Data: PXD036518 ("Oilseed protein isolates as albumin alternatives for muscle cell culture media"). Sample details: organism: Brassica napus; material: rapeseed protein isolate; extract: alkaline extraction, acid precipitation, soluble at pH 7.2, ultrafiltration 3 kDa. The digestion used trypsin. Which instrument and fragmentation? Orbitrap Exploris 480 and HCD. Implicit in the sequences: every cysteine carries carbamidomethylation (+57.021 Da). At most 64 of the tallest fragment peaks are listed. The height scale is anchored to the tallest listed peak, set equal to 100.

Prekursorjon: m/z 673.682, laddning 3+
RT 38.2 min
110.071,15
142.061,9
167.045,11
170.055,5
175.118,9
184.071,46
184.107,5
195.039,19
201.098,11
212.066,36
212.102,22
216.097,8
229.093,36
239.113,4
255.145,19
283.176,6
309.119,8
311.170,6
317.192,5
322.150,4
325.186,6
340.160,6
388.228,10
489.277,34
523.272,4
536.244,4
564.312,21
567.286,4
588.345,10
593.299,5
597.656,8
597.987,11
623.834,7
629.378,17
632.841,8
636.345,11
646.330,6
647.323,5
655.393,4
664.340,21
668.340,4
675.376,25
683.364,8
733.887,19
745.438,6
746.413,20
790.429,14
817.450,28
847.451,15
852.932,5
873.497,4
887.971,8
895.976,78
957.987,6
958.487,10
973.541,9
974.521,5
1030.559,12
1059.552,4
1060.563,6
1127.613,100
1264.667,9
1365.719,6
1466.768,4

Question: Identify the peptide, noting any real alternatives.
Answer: NNPNLTTHPGGVAASVTAAAR
Match confidence: 99%

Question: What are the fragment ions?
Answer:
m/z 110.071: immonium H
m/z 175.118: y1
m/z 184.107: internal NP-28
m/z 201.098: a2
m/z 212.066: b2-17
m/z 212.102: internal NP
m/z 229.093: b2
m/z 239.113: internal TH
m/z 309.119: b3-17
m/z 311.170: internal PGGV
m/z 317.192: y3
m/z 322.150: internal TTH-18
m/z 325.186: internal PNL
m/z 340.160: internal TTH
m/z 388.228: y4
m/z 489.277: y5
m/z 536.244: b5-17
m/z 564.312: y13(2+)
m/z 588.345: y6
m/z 597.656: y19(3+)
m/z 597.987: y19(3+) M+1
m/z 623.834: y14-18(2+)
m/z 632.841: y14(2+)
m/z 664.340: internal PNLTTH
m/z 675.376: y7
m/z 683.364: y15(2+)
m/z 733.887: y16(2+)
m/z 746.413: y8
m/z 790.429: y17(2+)
m/z 817.450: y9
m/z 847.451: y18(2+)
m/z 895.976: y19(2+)
m/z 973.541: y11
m/z 1030.559: y12
m/z 1127.613: y13
m/z 1264.667: y14
m/z 1365.719: y15
m/z 1466.768: y16